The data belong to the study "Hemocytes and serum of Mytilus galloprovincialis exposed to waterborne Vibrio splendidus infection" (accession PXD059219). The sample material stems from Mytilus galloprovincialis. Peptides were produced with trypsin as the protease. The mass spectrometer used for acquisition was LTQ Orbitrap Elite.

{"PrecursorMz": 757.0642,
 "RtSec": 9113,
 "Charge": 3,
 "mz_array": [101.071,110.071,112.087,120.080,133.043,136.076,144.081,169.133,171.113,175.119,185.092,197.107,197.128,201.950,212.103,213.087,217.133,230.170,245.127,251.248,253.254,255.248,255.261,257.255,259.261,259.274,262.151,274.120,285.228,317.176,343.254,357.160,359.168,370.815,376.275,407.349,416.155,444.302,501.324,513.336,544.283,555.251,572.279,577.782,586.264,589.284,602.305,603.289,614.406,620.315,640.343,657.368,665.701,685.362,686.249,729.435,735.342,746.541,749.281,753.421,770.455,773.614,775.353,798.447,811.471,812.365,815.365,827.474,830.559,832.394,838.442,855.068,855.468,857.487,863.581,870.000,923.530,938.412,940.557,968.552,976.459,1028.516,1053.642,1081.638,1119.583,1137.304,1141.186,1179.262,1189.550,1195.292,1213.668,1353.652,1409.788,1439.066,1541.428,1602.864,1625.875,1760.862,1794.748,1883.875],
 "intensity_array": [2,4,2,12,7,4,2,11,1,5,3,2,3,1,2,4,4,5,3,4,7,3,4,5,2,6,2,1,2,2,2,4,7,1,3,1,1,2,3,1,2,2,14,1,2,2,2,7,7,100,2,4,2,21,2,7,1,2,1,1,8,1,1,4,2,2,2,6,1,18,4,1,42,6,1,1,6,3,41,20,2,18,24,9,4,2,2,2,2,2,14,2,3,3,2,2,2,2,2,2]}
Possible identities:
#1 RQTGELIGLLC[+57.0215]PVPDPFNSR, 99%
Mods: carbamidomethylation on C11
Elemental formula: C99H161N29O30S
Theoretical neutral mass: 2268.1685 Da
From protein: VWFA domain-containing protein (MGAL_10B085500, A0A8B6GSG4)
Residues: 140-159
Protein's organism: Mytilus galloprovincialis
Measured neutral mass: 2268.171 Da
Order not shown by the fragments: R1-E5, P12-V13, P16-N18
Explained peaks:
y5 620.315
b8 855.468
a9 940.557
a10 1053.642
b6 685.362
b9 968.552
y7 832.394
y9 1028.516
b5 572.279
imm F 120.080
internal PV-CO 169.133
b10 1081.638
a7 770.455
imm C(cam) 133.043
y3-NH3 359.168
y5-NH3 603.289
a8 827.474
y1 175.119
internal PD 213.087
a6 657.368
internal C[+57.0215]PV 357.160
b7 798.447
b8-NH3 838.442
y2-NH3 245.127
internal PV 197.128
internal PD-CO 185.092
y2 262.151
a5 544.283
y5-H2O 602.305
y10-NH3++ 586.264
b5-NH3 555.251
y7-NH3 815.365
imm Q 101.071
imm R-NH3 112.087
internal IG 171.113
internal LC[+57.0215] 274.120
y6 735.342